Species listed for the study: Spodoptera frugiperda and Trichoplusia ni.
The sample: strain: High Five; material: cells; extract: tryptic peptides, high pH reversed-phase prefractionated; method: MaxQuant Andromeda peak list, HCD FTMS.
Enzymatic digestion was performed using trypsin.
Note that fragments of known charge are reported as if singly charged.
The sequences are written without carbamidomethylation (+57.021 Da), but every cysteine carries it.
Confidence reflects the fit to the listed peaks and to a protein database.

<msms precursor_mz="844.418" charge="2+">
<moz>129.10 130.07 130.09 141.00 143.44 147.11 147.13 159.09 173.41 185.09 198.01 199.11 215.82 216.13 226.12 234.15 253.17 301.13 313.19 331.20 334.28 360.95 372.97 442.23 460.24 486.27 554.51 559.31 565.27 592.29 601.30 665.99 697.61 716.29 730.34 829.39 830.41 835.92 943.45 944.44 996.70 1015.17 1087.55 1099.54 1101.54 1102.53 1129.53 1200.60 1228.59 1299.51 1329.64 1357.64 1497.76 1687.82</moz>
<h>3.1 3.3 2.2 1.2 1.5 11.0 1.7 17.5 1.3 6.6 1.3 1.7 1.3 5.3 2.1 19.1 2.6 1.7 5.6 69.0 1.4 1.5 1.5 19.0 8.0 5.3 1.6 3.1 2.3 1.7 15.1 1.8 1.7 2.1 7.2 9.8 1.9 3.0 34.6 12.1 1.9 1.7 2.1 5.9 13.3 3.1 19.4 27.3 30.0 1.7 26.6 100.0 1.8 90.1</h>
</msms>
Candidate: LRTDDEVNWVEPSK
Match confidence: 0.99
Calculated mass: 1686.8213 Da
Explained intensity: 74%
Residues whose order the peaks leave open: L1-D4, V7-N8
Explained peaks: 147.11 is y1 | 234.15 is y2 | 331.20 is y3 | 460.24 is y4 | 559.31 is y5 | 1087.55 is y9 | 486.27 is b4 | 601.30 is b5 | 730.34 is b6 | 943.45 is b8 | 1129.53 is b9 | 565.27 is b9 2+ | 1228.59 is b10 | 1357.64 is b11 | 129.10 is y1-H2O | 130.09 is y1-NH3 | 216.13 is y2-H2O | 313.19 is y3-H2O | 442.23 is y4-H2O | 253.17 is b2-NH3 | 1101.54 is a9 | 1200.60 is a10 | 1329.64 is a11 | 835.92 is p-NH3 2+ | 185.09 is PS internal | 159.09 is imm(W)